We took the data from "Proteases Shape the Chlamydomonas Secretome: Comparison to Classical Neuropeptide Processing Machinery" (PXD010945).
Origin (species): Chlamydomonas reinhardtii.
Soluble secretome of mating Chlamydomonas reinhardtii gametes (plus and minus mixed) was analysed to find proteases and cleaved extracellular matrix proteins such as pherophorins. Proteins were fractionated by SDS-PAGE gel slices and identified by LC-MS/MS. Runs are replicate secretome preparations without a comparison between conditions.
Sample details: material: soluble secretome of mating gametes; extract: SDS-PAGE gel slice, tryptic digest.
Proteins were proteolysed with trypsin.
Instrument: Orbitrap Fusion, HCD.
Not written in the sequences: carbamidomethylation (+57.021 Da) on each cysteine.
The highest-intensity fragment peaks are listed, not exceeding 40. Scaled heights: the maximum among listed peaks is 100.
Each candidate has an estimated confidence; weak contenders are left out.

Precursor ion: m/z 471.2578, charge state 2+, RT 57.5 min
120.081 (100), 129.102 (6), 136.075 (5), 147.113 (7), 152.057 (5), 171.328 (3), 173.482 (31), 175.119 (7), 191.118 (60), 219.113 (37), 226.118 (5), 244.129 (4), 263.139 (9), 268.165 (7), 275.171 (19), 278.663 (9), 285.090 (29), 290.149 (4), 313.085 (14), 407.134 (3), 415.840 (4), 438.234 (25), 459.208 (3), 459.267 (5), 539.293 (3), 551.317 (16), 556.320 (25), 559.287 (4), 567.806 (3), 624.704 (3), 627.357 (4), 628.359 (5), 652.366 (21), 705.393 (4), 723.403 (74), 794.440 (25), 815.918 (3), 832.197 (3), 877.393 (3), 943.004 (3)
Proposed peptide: FAATLYGAK
Est. probability: 99%
Runners-up: nothing close
Mods: none | Chemical formula: C45H68N10O12 | Monoisotopic mass: 940.5018 Da | Explained intensity: 69% | Bond coverage: 7 of 8 | Source protein: glutathione-disulfide reductase (CHLRE_06g262100v5, A0A2K3DMT3) | Taxon: Chlamydomonas reinhardtii | Precursor neutral mass: 940.501 Da
Annotation:
120.081  immonium F
129.102  y1-H2O
136.075  immonium Y
147.113  y1
191.118  a2
219.113  b2
226.118  internal AAT-H2O
244.129  internal AAT
275.171  y3
290.149  b3
438.234  y4
551.317  y5
652.366  y6
705.393  y7-H2O
723.403  y7
794.440  y8